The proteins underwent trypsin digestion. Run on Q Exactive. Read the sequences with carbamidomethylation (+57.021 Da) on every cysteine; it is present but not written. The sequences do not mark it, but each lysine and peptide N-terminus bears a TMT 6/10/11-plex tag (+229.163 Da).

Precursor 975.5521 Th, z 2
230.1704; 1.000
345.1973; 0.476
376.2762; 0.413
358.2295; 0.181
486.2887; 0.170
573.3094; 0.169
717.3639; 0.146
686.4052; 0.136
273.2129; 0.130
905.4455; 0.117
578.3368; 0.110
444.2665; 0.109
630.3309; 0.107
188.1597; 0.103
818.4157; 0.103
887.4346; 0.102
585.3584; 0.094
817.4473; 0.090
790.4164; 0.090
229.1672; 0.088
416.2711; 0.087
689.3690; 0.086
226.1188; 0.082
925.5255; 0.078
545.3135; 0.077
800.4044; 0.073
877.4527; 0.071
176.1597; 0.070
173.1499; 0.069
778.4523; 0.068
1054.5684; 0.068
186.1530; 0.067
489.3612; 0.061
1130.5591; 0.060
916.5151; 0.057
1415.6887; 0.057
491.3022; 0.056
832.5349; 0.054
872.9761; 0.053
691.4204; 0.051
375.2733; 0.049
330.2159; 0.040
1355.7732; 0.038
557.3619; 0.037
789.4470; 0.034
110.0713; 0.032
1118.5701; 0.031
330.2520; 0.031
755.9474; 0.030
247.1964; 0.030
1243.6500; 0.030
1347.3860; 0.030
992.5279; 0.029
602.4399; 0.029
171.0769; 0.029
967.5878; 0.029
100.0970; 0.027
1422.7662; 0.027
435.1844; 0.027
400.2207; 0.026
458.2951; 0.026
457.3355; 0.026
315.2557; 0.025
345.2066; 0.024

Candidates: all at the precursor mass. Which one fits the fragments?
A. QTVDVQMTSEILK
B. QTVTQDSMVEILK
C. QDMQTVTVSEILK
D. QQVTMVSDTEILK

(D)
For the b and y ions, the match counts are 4 for A, 4 for B, 4 for C and 11 for D.

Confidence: 0.99
Ion assignments: 230.1704 -> tag ion | 376.2762 -> y1 | 358.2295 -> b1 | 486.2887 -> b2 | 686.4052 -> b4 | 585.3584 -> b3 | 817.4473 -> b5 | 489.3612 -> y2 | 916.5151 -> b6 | 832.5349 -> y5 | 557.3619 -> a3 | 789.4470 -> a5 | 1118.5701 -> b8 | 602.4399 -> y3 | 458.2951 -> a2